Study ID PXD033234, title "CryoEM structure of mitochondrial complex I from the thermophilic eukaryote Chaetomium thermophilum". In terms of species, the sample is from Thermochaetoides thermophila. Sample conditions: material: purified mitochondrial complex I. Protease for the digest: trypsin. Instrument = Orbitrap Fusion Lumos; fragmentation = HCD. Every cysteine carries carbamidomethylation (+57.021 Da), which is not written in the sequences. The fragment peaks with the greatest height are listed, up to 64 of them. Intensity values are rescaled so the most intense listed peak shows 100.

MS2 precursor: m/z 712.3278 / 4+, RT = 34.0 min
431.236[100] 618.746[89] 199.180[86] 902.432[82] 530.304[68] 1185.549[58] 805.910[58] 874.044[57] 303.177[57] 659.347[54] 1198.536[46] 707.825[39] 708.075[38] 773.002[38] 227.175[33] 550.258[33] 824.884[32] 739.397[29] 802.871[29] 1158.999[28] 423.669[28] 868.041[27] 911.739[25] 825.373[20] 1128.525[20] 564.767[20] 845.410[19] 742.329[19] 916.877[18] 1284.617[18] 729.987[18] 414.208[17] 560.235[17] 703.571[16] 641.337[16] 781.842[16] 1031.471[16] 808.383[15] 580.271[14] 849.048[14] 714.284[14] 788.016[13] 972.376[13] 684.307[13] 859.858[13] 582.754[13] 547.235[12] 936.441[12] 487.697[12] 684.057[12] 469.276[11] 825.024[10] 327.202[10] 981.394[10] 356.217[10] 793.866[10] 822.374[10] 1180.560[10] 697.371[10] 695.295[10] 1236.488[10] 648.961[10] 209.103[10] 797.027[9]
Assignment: LLEEHADQFDPTKVGPEGGEEVQGAR with a calcium ion in place of two protons (+37.947 Da) (unlocalised)
Est. probability: 0.90
Source protein: NADH-ubiquinone oxidoreductase-like protein (CTHT_0029890, G0S8H4)
Protein positions: 102-127
Precursor neutral mass: 2845.282 Da
Fragment assignments:
303.177,y3
431.236,y4
530.304,y5
659.347,y6
845.410,y8
902.432,y9
1031.471,y10
1128.525,y11
564.767,y11^2+
1185.549,y12
1284.617,y13
805.910,y16^2+
742.329,y21^3+
788.016,y22^3+
874.044,y24^3+
911.739,y25^3+
684.057,y25^4+
227.175,b2
356.217,b3
423.669,b7^2+
487.697,b8^2+
1236.488,b10
618.746,b10^2+
781.842,b13^2+
648.961,b17^3+
729.987,b20^3+
1158.999,b21^2+
773.002,b21^3+
414.208,y4-NH3
641.337,y6-H2O
822.374,b14-H2O^2+
199.180,a2
707.825,prec-H2O^4+
708.075,prec-NH3^4+
209.103,int(HA)
327.202,int(PTK)
684.307,y25^4+ isotope